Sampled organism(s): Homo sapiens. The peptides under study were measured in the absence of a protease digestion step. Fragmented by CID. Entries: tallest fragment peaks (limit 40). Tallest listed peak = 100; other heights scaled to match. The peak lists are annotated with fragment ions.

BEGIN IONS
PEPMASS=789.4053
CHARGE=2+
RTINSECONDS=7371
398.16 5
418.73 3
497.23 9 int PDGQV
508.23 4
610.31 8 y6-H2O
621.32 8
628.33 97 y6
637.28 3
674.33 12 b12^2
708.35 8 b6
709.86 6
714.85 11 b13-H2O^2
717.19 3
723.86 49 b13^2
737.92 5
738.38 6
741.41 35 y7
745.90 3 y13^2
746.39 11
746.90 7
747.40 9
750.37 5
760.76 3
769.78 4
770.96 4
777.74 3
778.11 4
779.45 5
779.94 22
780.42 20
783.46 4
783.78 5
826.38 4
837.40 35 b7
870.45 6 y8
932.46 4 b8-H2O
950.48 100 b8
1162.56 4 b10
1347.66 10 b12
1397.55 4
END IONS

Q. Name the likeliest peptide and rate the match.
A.
1. SLEKSYELPDGQVI	99%

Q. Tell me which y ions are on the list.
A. y6, y7, y8 and y13.

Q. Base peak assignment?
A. m/z: 950.48 | Ion: b8 | Description: the first 8 residues (SLEKSYEL), charge 1+

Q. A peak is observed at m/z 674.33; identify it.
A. m/z 674.33 is due to b12^2, that is, the first 12 residues (SLEKSYELPDGQ), charge 2+.

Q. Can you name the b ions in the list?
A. b6, b7, b8, b10, b12 and b13.